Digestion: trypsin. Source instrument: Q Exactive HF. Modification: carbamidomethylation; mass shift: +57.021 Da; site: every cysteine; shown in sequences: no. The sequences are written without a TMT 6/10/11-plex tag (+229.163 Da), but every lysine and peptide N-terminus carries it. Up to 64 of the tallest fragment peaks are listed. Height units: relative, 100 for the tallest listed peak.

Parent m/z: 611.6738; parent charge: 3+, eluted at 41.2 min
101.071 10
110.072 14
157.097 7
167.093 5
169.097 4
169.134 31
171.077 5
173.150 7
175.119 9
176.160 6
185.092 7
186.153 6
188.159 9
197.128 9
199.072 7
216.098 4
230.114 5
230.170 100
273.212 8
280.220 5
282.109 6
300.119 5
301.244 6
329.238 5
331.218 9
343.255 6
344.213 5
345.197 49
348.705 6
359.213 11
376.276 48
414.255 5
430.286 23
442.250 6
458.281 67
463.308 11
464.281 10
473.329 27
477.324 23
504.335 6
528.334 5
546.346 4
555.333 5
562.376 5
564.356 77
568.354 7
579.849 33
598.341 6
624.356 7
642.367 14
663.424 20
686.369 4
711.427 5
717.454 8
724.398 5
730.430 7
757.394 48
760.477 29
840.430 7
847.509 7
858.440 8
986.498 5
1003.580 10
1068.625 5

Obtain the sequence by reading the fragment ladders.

A neutral mass of 1832.000 Da follows from the precursor at m/z 611.6738 with charge 3+.

Here is the y series, read from the C-terminus and starting from water plus a proton (19.018):
y1 376.276: +357.258 = K(+229.16)
y2 477.324: +101.048 = T
y3 564.356: +87.032 = S
y4 663.424: +99.068 = V
y5 760.477: +97.053 = P
y6 847.509: +87.032 = S
Last y ion to MH+: 985.50 = a stretch of undetermined residues

For the b series, read from the N-terminus and start from a proton (1.007):
b1 345.197: +344.190 = D with the terminal +229.16
b2 458.281: +113.084 = L/I
b3 555.333: +97.052 = P
b4 642.367: +87.034 = S
b5 757.394: +115.027 = D
b6 858.440: +101.046 = T
b7 986.498: +128.058 = Q

It matches DIPSDTQSPVSTK, which is 1831.993 Da by calculation. Note that the steps do not separate L from I.

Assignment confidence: very high
What each peak is: immonium Q at 101.071, int. PS-CO at 157.097, int. PV-CO at 169.134, int. PS at 185.092, int. PV at 197.128, int. QS at 216.098, int. TQ at 230.114, intact tag at 230.170, int. PSD-H2O at 282.109, int. PSD at 300.119, b1 at 345.197, y1 at 376.276, a2 at 430.286, b2 at 458.281, y2 at 477.324, y3-H2O at 546.346, b3 at 555.333, y3 at 564.356, b4-H2O at 624.356, b4 at 642.367, y4 at 663.424, b5 at 757.394, y5 at 760.477, b6-H2O at 840.430, y6 at 847.509, b6 at 858.440, b7 at 986.498